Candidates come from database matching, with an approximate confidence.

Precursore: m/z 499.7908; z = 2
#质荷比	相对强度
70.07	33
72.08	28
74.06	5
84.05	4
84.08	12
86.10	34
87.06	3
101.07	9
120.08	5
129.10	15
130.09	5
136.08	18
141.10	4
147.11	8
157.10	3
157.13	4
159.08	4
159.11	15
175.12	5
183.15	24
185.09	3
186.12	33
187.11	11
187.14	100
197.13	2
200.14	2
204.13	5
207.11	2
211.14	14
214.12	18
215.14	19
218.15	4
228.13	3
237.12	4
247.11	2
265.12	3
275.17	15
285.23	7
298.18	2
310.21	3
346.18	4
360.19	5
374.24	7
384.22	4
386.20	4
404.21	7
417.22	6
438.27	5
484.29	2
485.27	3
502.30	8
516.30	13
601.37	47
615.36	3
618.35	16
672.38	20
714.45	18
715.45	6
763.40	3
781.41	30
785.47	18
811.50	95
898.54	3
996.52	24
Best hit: [+57.0215]-GVIGVVAGGGR
Certainty: leaning
Observed mass: 997.567 Da
Matched peaks:
mz,ion
86.10,immonium L/I
186.12,a2
72.08,immonium V
672.38,y8
214.12,b2
785.47,y9
417.22,y5
175.12,y1
346.18,y4
384.22,b4
615.36,y7
228.13,internal-VAG
87.06,a1

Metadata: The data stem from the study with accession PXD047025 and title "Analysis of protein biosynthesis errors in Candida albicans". Sample from Candida albicans. Conditions of this sample: strain: T0; genotype: wild type; material: cells; medium: YPD; time: exponential phase (OD 1.0-1.5). The peptides result from digestion with trypsin. Acquired on Q Exactive.